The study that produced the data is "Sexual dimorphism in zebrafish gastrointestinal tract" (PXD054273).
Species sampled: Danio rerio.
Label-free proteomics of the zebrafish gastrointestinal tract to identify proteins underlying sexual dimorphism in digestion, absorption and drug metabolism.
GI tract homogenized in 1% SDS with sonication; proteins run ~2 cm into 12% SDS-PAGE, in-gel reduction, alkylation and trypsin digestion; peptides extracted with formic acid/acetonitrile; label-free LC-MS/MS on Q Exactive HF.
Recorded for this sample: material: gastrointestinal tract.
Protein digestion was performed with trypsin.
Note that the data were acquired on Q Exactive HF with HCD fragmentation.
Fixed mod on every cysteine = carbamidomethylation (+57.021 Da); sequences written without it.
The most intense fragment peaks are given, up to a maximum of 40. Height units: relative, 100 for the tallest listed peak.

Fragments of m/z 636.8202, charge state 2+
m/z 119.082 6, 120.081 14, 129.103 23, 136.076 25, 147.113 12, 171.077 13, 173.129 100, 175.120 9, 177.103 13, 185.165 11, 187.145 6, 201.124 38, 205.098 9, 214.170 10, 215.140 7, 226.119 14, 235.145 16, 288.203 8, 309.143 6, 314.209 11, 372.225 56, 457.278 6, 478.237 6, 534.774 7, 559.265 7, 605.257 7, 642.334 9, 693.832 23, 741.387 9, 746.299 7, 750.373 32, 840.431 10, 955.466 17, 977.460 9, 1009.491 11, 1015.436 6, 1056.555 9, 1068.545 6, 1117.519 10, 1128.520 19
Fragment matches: 175.120 y1 +R; 288.203 y2 +L; 840.431 y7; 955.466 y8 +D; 478.237 y8²⁺; 1068.545 y9 +L; 534.774 y9²⁺; 205.098 b2 +GF; 177.103 a2; 120.081 imm. F
Ranking: {"GFLDGTHQELR": "strong, 85%", "anything else": "very weak, 15%"}
Monoisotopic mass: 1271.6258 Da | Explained intensity: 16% | Backbone bonds with an ion: 5 of 10 | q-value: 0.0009 | Protein match: Unconventional myosin-Ib (myo1b, A0A8M1RIU5) | Protein's organism: Danio rerio | Termini: one end was not made by the enzyme | Residues the ladder does not order: G1-F2, G5-E9